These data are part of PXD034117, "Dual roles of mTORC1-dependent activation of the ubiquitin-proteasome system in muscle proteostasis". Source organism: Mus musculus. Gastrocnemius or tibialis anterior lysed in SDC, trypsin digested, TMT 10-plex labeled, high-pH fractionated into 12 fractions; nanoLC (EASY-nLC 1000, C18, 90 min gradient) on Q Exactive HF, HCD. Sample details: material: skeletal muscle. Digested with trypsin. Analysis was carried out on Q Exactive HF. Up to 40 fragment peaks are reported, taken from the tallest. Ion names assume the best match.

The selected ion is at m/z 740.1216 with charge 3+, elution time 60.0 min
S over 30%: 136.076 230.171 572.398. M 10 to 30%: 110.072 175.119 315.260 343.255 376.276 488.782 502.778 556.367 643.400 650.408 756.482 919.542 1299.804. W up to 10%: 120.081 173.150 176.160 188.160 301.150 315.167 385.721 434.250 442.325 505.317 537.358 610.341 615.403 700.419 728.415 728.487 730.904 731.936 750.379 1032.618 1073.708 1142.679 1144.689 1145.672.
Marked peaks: {"immonium Y": 136.076, "intact tag": 230.171, "internal-VNS": 301.150, "internal-NSL": 315.167, "a1": 315.260, "b1": 343.255, "y1": 376.276, "b2": 442.325, "y6++": 537.358, "b3": 556.367, "y3": 572.398, "a4": 615.403, "b4": 643.400, "y8++": 650.408, "internal-PEGSK(tmt)": 728.415, "a5": 728.487, "y9++": 731.936, "b5": 756.482, "b6": 919.542, "y6": 1073.708, "y8": 1299.804}
Best match: (tmt)-LVNSLYPEGSK(tmt)PVK(tmt) (0.99)
Elemental formula: C94[13C]12H175N20[15N]3O27
Explained intensity: 73%
Cleavages seen: 9 of 13
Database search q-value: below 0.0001
Organism: Mus musculus